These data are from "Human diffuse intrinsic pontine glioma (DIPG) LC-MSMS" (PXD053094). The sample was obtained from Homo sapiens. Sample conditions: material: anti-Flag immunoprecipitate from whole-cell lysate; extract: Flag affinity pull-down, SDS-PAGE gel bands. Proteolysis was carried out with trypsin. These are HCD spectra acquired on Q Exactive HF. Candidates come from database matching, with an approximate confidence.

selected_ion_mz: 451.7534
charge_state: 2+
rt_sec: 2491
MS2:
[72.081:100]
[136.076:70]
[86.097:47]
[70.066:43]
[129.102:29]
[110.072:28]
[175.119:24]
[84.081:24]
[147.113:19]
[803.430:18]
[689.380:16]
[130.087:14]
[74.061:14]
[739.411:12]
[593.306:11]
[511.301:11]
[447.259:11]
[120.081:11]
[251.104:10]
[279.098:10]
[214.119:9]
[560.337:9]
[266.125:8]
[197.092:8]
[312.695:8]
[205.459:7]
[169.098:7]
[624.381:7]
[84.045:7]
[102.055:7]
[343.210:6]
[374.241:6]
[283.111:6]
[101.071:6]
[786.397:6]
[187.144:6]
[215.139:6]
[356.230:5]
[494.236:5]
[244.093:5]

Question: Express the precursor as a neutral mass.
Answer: Evaluating 2 × (m/z − 1.00728) gives 901.492 Da.

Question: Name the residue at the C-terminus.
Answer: The residue is lysine (K).

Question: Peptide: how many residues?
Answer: It contains 8 residues.

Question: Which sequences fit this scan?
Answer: VNELNSVK
Confidence: 99%
Competing matches: none in contention

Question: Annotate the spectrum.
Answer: 72.08 [immonium V] | 86.10 [immonium L/I] | 129.10 [y1-H2O] | 84.08 [immonium K-NH3] | 147.11 [y1] | 803.43 [y7] | 689.38 [y6] | 130.09 [y1-NH3] | 447.26 [y4] | 214.12 [b2] | 560.34 [y5] | 197.09 [b2-NH3] | 84.05 [immonium E-H2O] | 102.06 [immonium E] | 786.40 [y7-NH3]

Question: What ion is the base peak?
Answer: The peak at m/z 72.081 is assigned to immonium V, which represents the immonium ion of valine.

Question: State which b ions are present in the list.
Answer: b2.

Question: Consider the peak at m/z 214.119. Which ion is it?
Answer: m/z 214.119, ion b2, the first 2 residues (VN), charge 1+.